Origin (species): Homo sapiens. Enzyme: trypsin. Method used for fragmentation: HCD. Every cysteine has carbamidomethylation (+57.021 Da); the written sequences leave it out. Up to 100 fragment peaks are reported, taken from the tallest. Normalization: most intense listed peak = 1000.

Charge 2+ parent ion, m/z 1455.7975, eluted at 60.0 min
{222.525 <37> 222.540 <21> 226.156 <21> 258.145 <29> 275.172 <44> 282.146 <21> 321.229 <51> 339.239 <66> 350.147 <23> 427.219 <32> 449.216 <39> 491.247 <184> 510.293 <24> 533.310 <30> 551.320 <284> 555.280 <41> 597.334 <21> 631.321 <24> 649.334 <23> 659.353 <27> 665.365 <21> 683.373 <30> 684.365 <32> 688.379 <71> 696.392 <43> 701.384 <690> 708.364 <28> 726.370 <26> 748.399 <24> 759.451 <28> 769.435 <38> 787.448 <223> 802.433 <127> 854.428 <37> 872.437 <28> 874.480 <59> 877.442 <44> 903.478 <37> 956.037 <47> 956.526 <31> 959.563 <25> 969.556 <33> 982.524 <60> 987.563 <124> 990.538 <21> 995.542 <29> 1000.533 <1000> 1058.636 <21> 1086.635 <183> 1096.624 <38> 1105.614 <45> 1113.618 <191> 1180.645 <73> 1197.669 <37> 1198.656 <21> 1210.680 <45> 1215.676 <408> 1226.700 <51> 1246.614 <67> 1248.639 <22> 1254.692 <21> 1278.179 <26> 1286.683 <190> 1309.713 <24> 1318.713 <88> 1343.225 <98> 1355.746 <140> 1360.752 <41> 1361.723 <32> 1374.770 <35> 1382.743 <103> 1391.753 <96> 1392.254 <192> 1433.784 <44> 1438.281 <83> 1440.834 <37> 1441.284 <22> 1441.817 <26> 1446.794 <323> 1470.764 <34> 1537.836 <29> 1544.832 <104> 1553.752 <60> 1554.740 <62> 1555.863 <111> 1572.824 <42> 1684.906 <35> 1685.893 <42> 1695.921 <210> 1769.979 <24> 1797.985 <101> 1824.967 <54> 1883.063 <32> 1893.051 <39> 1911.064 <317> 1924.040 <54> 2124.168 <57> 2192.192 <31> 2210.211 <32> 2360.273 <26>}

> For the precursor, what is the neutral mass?
2909.580 Da; that is (m/z − 1.00728) times 2.

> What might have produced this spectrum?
{"KPLPDHVSIVEPKDEILPTTPISEQK": "secure, 99%"}

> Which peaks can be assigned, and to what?
226.156 = b2; 258.145 = y2-17; 275.172 = y2; 321.229 = b3-18; 339.239 = b3; 350.147 = PDH internal; 427.219 = PISE internal; 449.216 = PDHV internal; 491.247 = y4; 510.293 = PTTPI internal; 533.310 = b5-18; 551.320 = b5; 555.280 = PISEQ internal; 649.334 = PDHVSI internal; 659.353 = PLPDHV internal; 683.373 = y6-18; 684.365 = y6-17; 688.379 = b6; 696.392 = PKDEIL internal; 701.384 = y6; 759.451 = a7; 769.435 = b7-18; 787.448 = b7; 802.433 = y7; 874.480 = b8; 903.478 = y8; 956.037 = b17^2+; 959.563 = a9; 969.556 = b9-18; 982.524 = y9-18; 987.563 = b9; 1000.533 = y9; 1058.636 = a10; 1086.635 = b10; 1105.614 = b20^2+; 1113.618 = y10; 1180.645 = y21^2+; 1197.669 = b11-18; 1198.656 = b11-17; 1210.680 = b22^2+; 1215.676 = b11; 1226.700 = y11; 1278.179 = y23-17^2+; 1286.683 = y23^2+; 1309.713 = b24-18^2+; 1318.713 = b24^2+; 1343.225 = y24^2+; 1355.746 = y12; 1382.743 = b25^2+; 1391.753 = y25^2+; 1392.254 = y25^2+ iso1; 1440.834 = b13; 1446.794 = p-18^2+; 1470.764 = y13; 1537.836 = b14-18; 1555.863 = b14; 1684.906 = b15; 1695.921 = y15; 1769.979 = a16; 1797.985 = b16; 1824.967 = y16; 1883.063 = a17; 1893.051 = b17-18; 1911.064 = b17; 1924.040 = y17; 2192.192 = b20-18; 2210.211 = b20; 2360.273 = y21